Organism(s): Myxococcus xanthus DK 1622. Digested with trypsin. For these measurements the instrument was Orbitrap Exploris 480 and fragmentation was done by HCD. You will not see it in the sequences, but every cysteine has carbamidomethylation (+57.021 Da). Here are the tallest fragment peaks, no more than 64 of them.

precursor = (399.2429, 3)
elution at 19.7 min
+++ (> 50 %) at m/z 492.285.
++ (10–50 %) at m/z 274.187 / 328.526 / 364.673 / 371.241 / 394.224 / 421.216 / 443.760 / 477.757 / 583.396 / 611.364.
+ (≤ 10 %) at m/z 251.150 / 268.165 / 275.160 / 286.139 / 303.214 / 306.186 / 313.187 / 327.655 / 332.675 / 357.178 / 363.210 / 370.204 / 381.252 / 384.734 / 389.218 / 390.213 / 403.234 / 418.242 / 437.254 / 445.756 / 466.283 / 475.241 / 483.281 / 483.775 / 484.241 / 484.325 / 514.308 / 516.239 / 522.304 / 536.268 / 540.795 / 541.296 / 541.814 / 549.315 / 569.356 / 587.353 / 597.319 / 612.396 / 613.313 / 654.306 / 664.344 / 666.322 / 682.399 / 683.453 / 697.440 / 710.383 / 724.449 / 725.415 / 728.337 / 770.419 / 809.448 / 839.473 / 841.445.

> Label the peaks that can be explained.
274.187 is y2; 403.234 is y3; 394.224 is y6 2+; 443.760 is y7 2+; 492.285 is y8 2+; 328.526 is y8 3+; 541.814 is y9 2+; 770.419 is y6-NH3; 483.281 is y8-H2O 2+; 483.775 is y8-NH3 2+; 710.383 is internal PVLRDE

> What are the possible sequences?
LVPVLRDEVR
Match confidence: 0.99